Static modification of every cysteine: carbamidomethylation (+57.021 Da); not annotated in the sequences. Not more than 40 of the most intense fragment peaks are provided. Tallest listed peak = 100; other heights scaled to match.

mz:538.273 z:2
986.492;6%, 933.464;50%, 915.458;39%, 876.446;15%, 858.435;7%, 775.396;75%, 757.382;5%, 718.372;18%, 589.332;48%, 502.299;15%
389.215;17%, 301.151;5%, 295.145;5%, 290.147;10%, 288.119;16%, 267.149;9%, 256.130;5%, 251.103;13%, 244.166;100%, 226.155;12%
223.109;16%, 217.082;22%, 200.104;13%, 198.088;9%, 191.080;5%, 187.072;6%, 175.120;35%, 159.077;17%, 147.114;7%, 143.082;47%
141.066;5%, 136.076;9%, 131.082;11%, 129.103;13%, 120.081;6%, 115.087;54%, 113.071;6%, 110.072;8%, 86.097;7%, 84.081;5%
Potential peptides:
- AAGTGESLVDR: high, 99%
Mods: none; Monoisotopic mass: 1074.5306 Da; Share of listed intensity explained: 70%; Bond coverage: 9 of 10; Source protein: Gamma-glutamyl phosphate reductase (proA3, A0ABY3ZBM5); Taxon: Streptomyces rimosus; Residues whose order the peaks leave open: none
Interpreted peaks:
86.097,imm. L/I
115.087,a2
131.082,internal GT-CO
141.066,internal GT-H2O
143.082,b2
159.077,internal GT
175.120,y1
187.072,internal GE
200.104,b3
217.082,internal ES
288.119,internal TGE
290.147,y2
301.151,b4
389.215,y3
502.299,y4
589.332,y5
718.372,y6
757.382,y7-H2O
775.396,y7
858.435,y8-H2O
876.446,y8
915.458,y9-H2O
933.464,y9
986.492,y10-H2O

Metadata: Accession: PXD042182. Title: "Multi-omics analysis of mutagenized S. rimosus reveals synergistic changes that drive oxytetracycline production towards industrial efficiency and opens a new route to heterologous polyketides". The sample was sourced from Streptomyces rimosus subsp. rimosus. Digestion enzyme: trypsin. Acquisition instrument: Q Exactive HF. Fragment peaks have been charge-reduced to 1+ wherever their charge could be determined.